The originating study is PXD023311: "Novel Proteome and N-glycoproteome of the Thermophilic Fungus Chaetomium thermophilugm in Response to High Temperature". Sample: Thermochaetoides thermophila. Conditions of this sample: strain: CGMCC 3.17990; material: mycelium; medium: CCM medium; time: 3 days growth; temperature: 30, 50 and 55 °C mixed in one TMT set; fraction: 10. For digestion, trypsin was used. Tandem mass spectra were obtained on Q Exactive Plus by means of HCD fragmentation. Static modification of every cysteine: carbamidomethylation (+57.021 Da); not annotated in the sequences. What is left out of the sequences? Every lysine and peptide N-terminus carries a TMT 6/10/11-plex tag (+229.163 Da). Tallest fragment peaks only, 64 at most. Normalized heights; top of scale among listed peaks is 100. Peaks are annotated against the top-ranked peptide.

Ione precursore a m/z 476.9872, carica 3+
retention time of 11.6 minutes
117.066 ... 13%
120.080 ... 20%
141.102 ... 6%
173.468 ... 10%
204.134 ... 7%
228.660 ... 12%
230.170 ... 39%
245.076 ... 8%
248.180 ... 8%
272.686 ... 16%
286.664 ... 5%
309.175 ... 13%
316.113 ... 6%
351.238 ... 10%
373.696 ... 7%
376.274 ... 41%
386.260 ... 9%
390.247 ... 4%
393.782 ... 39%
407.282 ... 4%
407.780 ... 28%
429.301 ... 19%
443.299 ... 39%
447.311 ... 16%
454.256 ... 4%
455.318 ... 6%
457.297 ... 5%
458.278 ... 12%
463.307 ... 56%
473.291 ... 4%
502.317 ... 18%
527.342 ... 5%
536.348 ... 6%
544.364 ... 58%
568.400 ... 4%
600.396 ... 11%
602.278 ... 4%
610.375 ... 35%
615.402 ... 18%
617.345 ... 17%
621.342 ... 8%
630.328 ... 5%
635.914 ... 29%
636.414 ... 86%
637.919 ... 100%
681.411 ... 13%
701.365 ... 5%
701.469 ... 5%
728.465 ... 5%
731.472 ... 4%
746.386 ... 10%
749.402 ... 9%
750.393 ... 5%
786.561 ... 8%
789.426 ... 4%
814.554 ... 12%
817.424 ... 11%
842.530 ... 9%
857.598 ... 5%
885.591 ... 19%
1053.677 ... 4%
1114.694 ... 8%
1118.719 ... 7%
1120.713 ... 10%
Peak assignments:
376.27 → y1 +K
447.31 → y2 +A
544.36 → y3 +P
272.69 → y3 2+
615.40 → y4 +A
842.53 → y7 +GGL
701.47 → b3 +KGG
351.24 → b3 2+
814.55 → b4 +L
407.78 → b4 2+
885.59 → b5 +A
443.30 → b5 2+
1053.68 → b7 +PA
527.34 → b7 2+
429.30 → y2-H2O
786.56 → a4
857.60 → a5
230.17 → tag ion
Shortlist:
- KGGLAPAK 99%
Chemical formula: C57[13C]12H120N13[15N]3O15
Monoisotopic mass: 1427.9433 Da
Cleavages seen: 6 of 7
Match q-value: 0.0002
Species: Chaetomium thermophilum
Order not shown by the fragments: none